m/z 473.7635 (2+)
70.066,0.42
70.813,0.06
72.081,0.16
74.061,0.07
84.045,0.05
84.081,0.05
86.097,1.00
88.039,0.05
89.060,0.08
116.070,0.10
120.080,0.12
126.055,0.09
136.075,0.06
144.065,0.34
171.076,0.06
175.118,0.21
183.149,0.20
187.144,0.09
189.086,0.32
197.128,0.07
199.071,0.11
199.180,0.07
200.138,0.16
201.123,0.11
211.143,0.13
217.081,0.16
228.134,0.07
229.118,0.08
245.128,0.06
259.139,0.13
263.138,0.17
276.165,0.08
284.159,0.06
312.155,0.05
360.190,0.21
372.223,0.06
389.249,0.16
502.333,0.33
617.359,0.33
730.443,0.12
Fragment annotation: 86.10: L/I immonium, 502.33: y4, 617.36: y5, 189.09: a2, 175.12: y1, 389.25: y3, 217.08: b2, 259.14: y2-NH3, 730.44: y6, 199.07: b2-H2O, 201.12: internal LD-CO, 229.12: internal LD, 276.17: y2, 74.06: T immonium, 372.22: y3-NH3, 88.04: a1, 312.16: b3-H2O
Best candidate: DTLDILTR (prob. 99%)
Molecular formula: C40H71N11O15
Calculated mass: 945.5131 Da
Error: -0.7 ppm
Cleavages seen: 6 of 7
Observed mass: 945.512 Da
Termini: one end was not made by the enzyme
Residues the ladder does not order: D1-T2

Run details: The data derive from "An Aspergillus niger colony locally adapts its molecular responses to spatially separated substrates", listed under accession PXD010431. The analysed material came from Aspergillus niger. The study asks whether a single Aspergillus niger colony adapts its molecular responses locally when different parts of it grow on spatially separated carbon substrates (glucose, wheat bran, sugar beet pulp). Colony sections were profiled by transcriptomics, proteomics and metabolomics; this dataset holds a proteomics run. Sample details: extract: tryptic peptides. The protein sample was treated with trypsin for digestion. Data were collected on Q Exactive.